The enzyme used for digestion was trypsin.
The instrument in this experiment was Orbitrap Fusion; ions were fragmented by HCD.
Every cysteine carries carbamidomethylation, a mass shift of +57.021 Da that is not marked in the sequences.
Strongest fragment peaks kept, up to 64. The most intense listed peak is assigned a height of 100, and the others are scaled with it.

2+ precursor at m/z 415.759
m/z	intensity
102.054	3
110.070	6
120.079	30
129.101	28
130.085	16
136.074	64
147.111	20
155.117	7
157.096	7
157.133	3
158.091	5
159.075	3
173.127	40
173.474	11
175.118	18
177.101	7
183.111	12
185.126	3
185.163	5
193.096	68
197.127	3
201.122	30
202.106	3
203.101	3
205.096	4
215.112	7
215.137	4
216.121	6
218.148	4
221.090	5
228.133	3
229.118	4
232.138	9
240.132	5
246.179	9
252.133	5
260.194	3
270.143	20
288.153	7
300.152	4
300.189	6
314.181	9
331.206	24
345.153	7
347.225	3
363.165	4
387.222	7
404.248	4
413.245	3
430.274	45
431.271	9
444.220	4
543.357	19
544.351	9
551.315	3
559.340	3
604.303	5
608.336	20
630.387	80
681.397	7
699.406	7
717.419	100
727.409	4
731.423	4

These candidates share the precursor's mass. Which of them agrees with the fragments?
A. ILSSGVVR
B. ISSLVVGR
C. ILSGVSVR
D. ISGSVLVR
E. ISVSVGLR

Option: B; peptide: ISSLVVGR. b and y ions matched in the spectrum: 3 for A, 9 for B, 2 for C, 4 for D and 6 for E.

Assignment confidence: very strong
Annotation:
ion	m/z
y7+	717.419
y6+	630.387
y4+	430.274
a2+	173.127
b2+	201.122
int. VG-CO	129.101
y3+	331.206
b3-H2O+	270.143
y5+	543.357
y1+	175.118
b2-H2O+	183.111
y2+	232.138
y3-NH3+	314.181
b3+	288.153
int. VG	157.096
y2-NH3+	215.112
int. SSLV	387.222
y7-H2O+	699.406
int. SLV	300.189
y1-NH3+	158.091
y4-NH3+	413.245
Probably co-isolated: GYGFGTVK (2+, m/z 414.72): y1+ 147.111, b2+ 221.090, y2+ 246.179, y3+ 347.225, y4+ 404.248, y5+ 551.315, y6+ 608.336